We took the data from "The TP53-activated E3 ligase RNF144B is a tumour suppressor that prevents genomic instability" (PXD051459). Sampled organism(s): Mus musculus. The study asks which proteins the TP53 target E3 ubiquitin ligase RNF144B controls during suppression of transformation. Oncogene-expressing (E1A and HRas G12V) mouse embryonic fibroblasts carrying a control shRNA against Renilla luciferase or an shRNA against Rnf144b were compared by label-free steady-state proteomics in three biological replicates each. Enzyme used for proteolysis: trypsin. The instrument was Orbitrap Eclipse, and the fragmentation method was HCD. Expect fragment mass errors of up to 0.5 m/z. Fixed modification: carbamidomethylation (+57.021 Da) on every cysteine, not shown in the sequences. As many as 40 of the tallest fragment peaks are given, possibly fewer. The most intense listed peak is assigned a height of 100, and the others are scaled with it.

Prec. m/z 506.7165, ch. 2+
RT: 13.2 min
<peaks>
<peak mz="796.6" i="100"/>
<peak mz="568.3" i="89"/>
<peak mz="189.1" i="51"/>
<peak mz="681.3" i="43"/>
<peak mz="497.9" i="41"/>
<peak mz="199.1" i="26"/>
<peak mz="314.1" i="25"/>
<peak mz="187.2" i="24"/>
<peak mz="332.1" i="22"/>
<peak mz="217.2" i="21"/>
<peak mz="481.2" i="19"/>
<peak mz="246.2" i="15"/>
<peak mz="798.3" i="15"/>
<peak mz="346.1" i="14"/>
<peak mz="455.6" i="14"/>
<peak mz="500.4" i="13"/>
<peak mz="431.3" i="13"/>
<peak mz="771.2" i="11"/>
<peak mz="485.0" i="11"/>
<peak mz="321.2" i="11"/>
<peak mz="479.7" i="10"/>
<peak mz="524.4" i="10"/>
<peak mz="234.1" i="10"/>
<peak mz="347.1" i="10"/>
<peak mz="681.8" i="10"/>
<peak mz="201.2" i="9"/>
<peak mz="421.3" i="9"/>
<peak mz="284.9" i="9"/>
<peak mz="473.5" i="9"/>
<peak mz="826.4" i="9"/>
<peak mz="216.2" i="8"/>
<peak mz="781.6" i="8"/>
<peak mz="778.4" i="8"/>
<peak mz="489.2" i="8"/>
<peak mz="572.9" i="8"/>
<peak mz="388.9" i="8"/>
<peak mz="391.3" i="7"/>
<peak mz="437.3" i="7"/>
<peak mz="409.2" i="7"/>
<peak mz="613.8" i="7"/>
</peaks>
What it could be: {"DTDLSCSSK": "firm"}
Formula: C38H65N11O19S
Monoisotopic mass: 1011.4179 Da
Precursor error: +0.5 ppm
Share of listed intensity explained: 64%
Bond coverage: 6 of 8
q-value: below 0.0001
Precursor neutral mass: 1011.418 Da
Order not shown by the fragments: D1-T2, S8-K9
Assigned peaks: a2 (189.1), b2-18 (199.1), y2-18 (216.2), b2 (217.2), y2 (234.1), y5^2 (284.9), b3-18 (314.1), y3 (321.2), b3 (332.1), y4 (481.2), precursor-18^2 (497.9), y5 (568.3), y6 (681.3), y7-18 (778.4), y7 (796.6)